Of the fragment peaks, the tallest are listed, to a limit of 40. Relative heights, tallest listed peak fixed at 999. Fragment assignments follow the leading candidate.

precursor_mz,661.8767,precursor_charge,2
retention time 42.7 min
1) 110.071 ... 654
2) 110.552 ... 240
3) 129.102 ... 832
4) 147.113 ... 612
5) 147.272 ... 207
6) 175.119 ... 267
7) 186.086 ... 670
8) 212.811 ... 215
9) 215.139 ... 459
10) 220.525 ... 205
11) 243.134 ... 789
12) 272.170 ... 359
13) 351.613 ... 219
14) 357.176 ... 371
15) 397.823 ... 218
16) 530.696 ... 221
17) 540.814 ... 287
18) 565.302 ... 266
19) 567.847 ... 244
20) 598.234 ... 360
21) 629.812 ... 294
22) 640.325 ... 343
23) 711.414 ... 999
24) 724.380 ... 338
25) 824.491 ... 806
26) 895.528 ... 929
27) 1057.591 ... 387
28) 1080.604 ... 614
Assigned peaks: y1 +K 147.113, y7 711.414, y8 +I 824.491, y9 +A 895.528, y11 +NA 1080.604, y11²⁺ 540.814, b2 +IE 243.134, b3 +N 357.176, y1-H2O 129.102, a2 215.139, NA internal 186.086, imm(H) 110.071
Matches:
  IENAAITAHGVVK - firm
Chemical formula: C58H99N17O18 | Theoretical neutral mass: 1321.7354 Da | Matched intensity: 65% | Cleavages seen: 6 of 12 | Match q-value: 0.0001 | Taxon: Bacillus atrophaeus | Measured neutral mass: 1321.739 Da | Order taken from the database: I1-E2, T7-V12

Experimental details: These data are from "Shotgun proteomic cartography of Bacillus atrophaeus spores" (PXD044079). Species: Bacillus atrophaeus ATCC 9372. Experimental condition: strain: ATCC 9372; material: spores; extract: SDS-PAGE single band, trypsin digest. The protein sample was treated with trypsin for digestion. Measurements were performed with Q Exactive HF as the instrument.